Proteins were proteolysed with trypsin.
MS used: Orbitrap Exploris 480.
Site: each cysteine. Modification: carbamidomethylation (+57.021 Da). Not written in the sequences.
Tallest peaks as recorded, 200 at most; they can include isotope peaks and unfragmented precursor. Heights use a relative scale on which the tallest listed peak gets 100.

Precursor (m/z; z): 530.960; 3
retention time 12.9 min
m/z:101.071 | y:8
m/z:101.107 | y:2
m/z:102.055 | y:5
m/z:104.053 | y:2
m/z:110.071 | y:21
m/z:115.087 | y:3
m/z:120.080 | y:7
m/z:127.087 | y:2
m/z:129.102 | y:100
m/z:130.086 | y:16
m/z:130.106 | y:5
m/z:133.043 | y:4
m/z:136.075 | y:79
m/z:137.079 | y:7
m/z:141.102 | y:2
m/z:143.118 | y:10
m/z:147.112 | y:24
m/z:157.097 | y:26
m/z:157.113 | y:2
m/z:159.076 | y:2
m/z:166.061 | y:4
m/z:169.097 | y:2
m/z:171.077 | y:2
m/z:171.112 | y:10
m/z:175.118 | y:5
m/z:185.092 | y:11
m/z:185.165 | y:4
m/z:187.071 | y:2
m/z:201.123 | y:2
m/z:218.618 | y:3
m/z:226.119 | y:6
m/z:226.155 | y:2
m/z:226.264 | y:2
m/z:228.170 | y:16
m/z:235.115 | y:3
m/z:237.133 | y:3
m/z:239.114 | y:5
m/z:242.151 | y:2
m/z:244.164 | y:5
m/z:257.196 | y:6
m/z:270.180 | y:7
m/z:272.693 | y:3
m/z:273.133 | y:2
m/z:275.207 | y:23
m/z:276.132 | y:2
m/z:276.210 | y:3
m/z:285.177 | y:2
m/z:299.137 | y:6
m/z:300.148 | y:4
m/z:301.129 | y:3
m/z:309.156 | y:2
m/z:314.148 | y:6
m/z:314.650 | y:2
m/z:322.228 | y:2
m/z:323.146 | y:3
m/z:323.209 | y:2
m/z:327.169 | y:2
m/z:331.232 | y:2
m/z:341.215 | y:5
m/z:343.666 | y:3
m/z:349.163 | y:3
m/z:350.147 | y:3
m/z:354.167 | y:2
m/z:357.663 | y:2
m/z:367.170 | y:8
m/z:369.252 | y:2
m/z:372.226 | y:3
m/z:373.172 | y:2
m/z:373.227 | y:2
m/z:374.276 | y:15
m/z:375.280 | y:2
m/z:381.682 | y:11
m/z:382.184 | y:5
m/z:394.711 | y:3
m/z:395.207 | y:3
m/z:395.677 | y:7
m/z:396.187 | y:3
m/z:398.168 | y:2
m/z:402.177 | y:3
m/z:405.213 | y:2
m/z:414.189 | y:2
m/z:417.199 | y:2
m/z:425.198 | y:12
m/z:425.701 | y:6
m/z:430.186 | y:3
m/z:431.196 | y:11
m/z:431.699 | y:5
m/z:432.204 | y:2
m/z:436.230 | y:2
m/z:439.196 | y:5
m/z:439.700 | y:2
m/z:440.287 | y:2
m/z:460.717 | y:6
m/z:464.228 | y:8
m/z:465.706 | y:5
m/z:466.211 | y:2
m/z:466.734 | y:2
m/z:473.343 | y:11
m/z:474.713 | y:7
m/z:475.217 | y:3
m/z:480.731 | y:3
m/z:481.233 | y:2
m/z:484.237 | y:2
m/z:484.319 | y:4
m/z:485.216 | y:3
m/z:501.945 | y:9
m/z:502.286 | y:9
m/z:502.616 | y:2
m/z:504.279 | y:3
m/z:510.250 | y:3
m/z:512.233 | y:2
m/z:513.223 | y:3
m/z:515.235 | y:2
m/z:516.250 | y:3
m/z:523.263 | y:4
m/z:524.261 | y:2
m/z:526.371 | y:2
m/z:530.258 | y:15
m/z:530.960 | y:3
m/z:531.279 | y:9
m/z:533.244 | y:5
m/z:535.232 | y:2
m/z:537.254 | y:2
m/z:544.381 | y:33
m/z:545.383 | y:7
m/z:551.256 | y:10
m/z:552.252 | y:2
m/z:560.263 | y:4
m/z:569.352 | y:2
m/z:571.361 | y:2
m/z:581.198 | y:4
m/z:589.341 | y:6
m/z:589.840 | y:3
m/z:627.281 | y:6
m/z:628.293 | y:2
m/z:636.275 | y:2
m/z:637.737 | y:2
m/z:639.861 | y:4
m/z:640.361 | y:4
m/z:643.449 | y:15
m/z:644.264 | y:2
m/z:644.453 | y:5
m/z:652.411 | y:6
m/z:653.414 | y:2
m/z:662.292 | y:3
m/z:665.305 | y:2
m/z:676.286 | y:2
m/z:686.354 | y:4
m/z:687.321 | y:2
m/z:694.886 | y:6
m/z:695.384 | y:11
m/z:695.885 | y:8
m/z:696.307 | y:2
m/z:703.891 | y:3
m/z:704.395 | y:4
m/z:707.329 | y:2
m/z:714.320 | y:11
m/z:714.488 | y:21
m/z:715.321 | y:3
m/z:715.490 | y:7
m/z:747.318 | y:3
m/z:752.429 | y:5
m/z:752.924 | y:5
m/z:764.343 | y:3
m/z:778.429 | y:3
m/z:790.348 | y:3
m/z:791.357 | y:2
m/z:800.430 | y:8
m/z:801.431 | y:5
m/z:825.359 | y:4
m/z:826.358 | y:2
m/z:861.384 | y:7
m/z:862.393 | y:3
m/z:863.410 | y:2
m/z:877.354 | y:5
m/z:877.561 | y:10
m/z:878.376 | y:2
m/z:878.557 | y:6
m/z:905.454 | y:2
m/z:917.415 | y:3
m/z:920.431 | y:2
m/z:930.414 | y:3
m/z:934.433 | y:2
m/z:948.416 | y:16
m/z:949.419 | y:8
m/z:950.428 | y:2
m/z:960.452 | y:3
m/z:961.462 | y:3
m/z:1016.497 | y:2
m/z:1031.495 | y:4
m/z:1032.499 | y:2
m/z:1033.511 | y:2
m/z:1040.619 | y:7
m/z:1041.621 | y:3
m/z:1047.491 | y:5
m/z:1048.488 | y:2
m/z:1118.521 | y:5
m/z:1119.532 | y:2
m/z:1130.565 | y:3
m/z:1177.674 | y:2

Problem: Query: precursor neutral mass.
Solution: Multiplying (m/z − 1.00728) by 3 gives a neutral mass of 1589.858 Da.

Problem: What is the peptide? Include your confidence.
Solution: SPQTHYYAVAVVKK (secure, 99%)

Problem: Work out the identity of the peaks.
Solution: {"147.11": "y1", "275.21": "y2", "374.28": "y3", "473.34": "y4", "544.38": "y5", "272.69": "y5(2+)", "643.45": "y6", "322.23": "y6(2+)", "714.49": "y7", "877.56": "y8", "1040.62": "y9", "1177.67": "y10", "589.34": "y10(2+)", "639.86": "y11(2+)", "703.89": "y12(2+)", "752.43": "y13(2+)", "501.95": "y13(3+)", "185.09": "b2", "551.26": "b5", "276.13": "b5(2+)", "714.32": "b6", "357.66": "b6(2+)", "439.20": "b7(2+)", "948.42": "b8", "474.71": "b8(2+)", "1047.49": "b9", "1118.52": "b10", "129.10": "y1-18", "130.09": "y1-17", "257.20": "y2-18", "694.89": "y12-18(2+)", "695.38": "y12-17(2+)", "396.19": "b4-18", "533.24": "b5-18", "696.31": "b6-18", "430.19": "b7-18(2+)", "930.41": "b8-18", "465.71": "b8-18(2+)", "515.24": "b9-18(2+)", "157.10": "a2", "523.26": "a5", "530.96": "precursor(3+)", "143.12": "int AV-28", "171.11": "int AV", "226.12": "int PQ", "228.17": "int VK", "239.11": "int TH", "242.15": "int AVA", "270.18": "int VAV", "273.13": "int HY-28", "301.13": "int HY", "341.22": "int AVAV", "349.16": "int QTH-18", "367.17": "int QTH", "369.25": "int VAVV", "398.17": "int YYA", "402.18": "int THY", "405.21": "int YAVA", "535.23": "int HYYA", "790.35": "int PQTHYY", "101.07": "immonium Q", "101.11": "immonium K", "110.07": "immonium H", "136.08": "immonium Y", "130.11": "y1-18 13C", "137.08": "immonium Y 13C", "276.21": "y2 13C", "375.28": "y3 13C", "439.70": "b7(2+) 13C", "466.21": "b8-18(2+) 13C", "475.22": "b8(2+) 13C", "524.26": "a5 13C", "545.38": "y5 13C", "589.84": "y10(2+) 13C", "640.36": "y11(2+) 13C", "644.45": "y6 13C", "695.89": "y12-17(2+) 13C", "704.40": "y12(2+) 13C", "715.32": "b6 13C", "715.49": "y7 13C", "791.36": "int PQTHYY 13C", "878.56": "y8 13C", "949.42": "b8 13C", "950.43": "b8 13C2", "1041.62": "y9 13C", "1048.49": "b9 13C", "1119.53": "b10 13C"}